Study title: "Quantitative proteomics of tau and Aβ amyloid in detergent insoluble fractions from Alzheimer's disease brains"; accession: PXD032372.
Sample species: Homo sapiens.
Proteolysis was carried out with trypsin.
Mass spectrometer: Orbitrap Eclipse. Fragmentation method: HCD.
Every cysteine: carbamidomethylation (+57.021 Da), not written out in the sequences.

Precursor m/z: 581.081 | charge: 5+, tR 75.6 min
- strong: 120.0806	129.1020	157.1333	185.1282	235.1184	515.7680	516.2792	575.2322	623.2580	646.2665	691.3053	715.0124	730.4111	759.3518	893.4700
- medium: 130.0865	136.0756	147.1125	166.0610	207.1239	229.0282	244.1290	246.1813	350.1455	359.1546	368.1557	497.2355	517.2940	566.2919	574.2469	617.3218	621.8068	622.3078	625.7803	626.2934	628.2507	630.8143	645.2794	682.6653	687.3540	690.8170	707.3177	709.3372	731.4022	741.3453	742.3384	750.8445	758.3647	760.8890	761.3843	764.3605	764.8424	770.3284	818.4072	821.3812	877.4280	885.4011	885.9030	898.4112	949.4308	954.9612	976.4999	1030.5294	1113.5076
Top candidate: LATDKN(+0.98)DPHLCDFIETHYLNEQVK
Est. probability: 90%
Calculated mass: 2900.3651 Da | Share of listed intensity explained: 72% | Backbone bonds with an ion: 16 of 23 | Protein: Ferritin heavy chain (FTH1, P02794) | Residues: 121-144 | Residues whose order the peaks leave open: L1-A2, T3-D7, N20-Q22
Explained peaks: 715.0124 (y17 3+); 120.0806 (immonium F); 893.4700 (y7); 129.1020 (y1-H2O); 157.1333 (a2); 730.4111 (y6); 235.1184 (PH internal); 759.3518 (b7); 623.2580 (PHLCD internal); 691.3053 (b12 2+); 515.7680 (y8 2+); 185.1282 (b2); 630.8143 (y10 2+); 954.9612 (y15 2+); 622.3078 (y10-H2O 2+ M+1); 147.1125 (y1); 687.3540 (y11 2+); 682.6653 (y16 3+); 566.2919 (y9 2+); 898.4112 (y14 2+); 621.8068 (y10-H2O 2+); 770.3284 (PHLCDF internal); 617.3218 (y5); 130.0865 (y1-NH3); 1030.5294 (y8); 764.8424 (b13 2+); 885.9030 (b15 2+); 246.1813 (y2); 761.3843 (y12 2+ M+1); 244.1290 (DK internal); 497.2355 (b9 2+); 207.1239 (PH-CO internal); 136.0756 (immonium Y); 741.3453 (b7-H2O); 821.3812 (b14 2+); 350.1455 (DPH internal); 760.8890 (y12 2+); 368.1557 (ETH internal); 818.4072 (y13 2+); 359.1546 (DKN(+0.98) internal)